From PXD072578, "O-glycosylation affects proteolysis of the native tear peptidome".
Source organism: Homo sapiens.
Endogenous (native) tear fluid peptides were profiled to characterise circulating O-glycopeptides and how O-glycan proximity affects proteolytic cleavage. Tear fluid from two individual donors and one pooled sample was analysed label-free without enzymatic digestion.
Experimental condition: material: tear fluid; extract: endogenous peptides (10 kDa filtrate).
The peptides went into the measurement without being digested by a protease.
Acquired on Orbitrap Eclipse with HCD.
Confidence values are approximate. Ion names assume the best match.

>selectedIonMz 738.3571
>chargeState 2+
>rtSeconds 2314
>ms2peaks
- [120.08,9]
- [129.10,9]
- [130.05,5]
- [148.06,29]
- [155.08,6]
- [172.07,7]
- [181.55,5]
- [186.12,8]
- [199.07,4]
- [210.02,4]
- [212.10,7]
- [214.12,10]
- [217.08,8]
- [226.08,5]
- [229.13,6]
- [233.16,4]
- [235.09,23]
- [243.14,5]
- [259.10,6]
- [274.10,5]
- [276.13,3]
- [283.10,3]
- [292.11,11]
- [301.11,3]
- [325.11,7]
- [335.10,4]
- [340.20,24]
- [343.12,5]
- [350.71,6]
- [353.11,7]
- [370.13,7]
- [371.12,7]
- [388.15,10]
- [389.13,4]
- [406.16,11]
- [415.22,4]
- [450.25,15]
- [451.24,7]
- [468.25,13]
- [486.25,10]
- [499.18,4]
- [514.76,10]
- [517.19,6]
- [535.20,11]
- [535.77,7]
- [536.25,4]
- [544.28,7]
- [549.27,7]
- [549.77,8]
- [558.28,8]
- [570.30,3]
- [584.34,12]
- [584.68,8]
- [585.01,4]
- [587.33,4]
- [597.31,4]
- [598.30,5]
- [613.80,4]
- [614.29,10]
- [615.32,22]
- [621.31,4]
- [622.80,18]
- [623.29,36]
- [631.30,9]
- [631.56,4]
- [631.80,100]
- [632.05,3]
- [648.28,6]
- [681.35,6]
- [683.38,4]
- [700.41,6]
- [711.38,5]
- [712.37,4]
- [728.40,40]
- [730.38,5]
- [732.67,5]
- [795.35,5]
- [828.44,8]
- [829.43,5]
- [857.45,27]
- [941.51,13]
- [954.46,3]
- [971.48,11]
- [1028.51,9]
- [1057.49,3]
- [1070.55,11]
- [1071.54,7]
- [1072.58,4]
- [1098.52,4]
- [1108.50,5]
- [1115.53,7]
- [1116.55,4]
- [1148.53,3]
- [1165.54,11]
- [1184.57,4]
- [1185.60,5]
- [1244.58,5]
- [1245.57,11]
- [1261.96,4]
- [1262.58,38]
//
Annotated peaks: y1 +E 148.06, y2 +S 235.09, y3 +G 292.11, y4 +N 406.16, y5 +E 535.20, y6 +I 648.28, y7 +F 795.35, y11 1165.54, y12 +P 1262.58, y12²⁺ 631.80, y13²⁺ +V 681.35, b3 +GGV 214.12, b9 828.44, b10 +I 941.51, b11 +E 1070.55, b13²⁺ +NG 621.31, y1-H2O 130.05, y2-H2O 217.08, y3-H2O 274.10, y4-H2O 388.15, y4-NH3 389.13, y5-H2O 517.19, y11-NH3 1148.53, y12-H2O 1244.58, y12-NH3 1245.57, y12-H2O²⁺ 622.80, y12-NH3²⁺ 623.29, a3 186.12, internal-PG 155.08, internal-NG 172.07, internal-PGG 212.10, internal-NGS 259.10, internal-QF 276.13, internal-ENG-H2O 283.10, internal-ENG 301.11, internal-PGGK 340.20, internal-PGGKQ 468.25, internal-PGGKQF 615.32, F immonium 120.08
Putative peptide: GGVPGGKQFIENGSE [confident]
PTMs: none
Precursor mass error: -3.8 ppm
Share of listed intensity explained: 56%
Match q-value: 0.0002
From protein: Extracellular glycoprotein lacritin (LACRT, Q9GZZ8)
Location: 108-122
Protein's organism: Homo sapiens
Measured neutral mass: 1474.700 Da
Stretches of unproven order: G5-Q8